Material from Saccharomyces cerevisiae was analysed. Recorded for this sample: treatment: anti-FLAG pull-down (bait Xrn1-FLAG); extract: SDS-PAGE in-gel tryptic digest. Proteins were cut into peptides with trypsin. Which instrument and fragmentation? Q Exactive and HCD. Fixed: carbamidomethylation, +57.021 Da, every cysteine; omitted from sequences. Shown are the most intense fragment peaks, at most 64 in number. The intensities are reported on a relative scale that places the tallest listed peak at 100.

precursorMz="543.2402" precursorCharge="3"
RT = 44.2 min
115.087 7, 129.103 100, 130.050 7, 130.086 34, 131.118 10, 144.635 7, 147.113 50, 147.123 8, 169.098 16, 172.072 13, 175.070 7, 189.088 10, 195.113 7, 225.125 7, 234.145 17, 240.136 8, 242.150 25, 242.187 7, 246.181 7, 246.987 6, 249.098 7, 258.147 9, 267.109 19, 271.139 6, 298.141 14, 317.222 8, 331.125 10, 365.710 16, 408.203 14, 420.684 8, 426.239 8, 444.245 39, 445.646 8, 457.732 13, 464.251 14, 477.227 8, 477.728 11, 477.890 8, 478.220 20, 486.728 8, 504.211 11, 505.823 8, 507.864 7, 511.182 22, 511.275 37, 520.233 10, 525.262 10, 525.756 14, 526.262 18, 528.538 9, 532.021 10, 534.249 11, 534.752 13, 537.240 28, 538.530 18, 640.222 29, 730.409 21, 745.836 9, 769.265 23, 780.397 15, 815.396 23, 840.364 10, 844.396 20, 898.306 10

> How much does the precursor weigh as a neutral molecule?
1626.699 Da [(m/z − 1.00728) × 3].

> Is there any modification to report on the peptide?
The answer is no.

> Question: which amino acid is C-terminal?
K, lysine.

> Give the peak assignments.
147.113 (y1 +K) | 444.245 (y4 +PAE) | 730.409 (y7 +SAK) | 365.710 (y7^2+) | 745.836 (y13^2+) | 267.109 (b2 +HE) | 511.182 (b4 +ED) | 640.222 (b5 +E) | 769.265 (b6 +E) | 898.306 (b7 +E) | 129.103 (y1-H2O) | 130.086 (y1-NH3) | 258.147 (y2-H2O) | 426.239 (y4-H2O) | 249.098 (b2-H2O) | 537.240 (parent-H2O^3+) | 298.141 (internal PAE)

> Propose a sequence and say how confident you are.
HEEDEEESAKPAEK (prob. 0.99)

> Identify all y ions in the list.
y1, y4, y7 and y13.

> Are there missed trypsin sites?
None present.